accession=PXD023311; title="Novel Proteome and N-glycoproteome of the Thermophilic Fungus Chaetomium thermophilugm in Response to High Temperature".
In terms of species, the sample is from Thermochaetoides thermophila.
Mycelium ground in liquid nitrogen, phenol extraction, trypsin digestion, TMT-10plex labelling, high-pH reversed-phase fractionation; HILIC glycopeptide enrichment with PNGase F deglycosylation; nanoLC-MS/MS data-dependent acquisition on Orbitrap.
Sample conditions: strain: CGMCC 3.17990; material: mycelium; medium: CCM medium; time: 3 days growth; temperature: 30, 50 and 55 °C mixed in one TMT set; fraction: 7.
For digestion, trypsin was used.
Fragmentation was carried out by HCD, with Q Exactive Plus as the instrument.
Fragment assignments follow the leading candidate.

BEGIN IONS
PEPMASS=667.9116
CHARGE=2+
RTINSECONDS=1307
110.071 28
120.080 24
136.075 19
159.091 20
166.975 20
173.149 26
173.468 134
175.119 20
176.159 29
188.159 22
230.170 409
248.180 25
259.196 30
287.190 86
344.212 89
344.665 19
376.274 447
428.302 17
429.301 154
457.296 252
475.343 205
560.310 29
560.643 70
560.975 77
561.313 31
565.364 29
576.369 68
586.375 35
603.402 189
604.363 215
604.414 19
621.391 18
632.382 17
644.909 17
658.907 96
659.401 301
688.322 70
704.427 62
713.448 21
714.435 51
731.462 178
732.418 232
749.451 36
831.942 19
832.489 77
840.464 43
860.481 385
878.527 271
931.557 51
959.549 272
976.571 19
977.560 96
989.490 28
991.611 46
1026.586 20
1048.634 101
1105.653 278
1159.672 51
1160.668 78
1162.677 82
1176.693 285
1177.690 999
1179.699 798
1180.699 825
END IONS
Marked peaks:
120.080 → imm F
230.170 → tag ion
259.196 → a1
287.190 → b1
344.212 → b2
376.274 → y1
429.301 → a3
457.296 → b3
475.343 → y2
576.369 → a4
586.375 → y3-NH3
603.402 → y3
604.363 → b4
658.907 → prec-H2O 2+
659.401 → prec-NH3 2+
704.427 → a5
713.448 → y4-H2O
714.435 → y4-NH3
731.462 → y4
732.418 → b5
832.489 → a6
860.481 → b6
878.527 → y5
931.557 → a7
959.549 → b7
991.611 → y6
1048.634 → y7
Possible identities:
1. [TMT6plex]-GGLFQQVK[TMT6plex] | near certain
Precursor mass error: -2.8 ppm
Share of listed intensity explained: 50%
Cleavages seen: 7 of 7
Protein: peptidylprolyl isomerase (CTHT_0030680, G0S447)
Residues: 413-420
Precursor neutral mass: 1333.809 Da
Residues the ladder does not order: none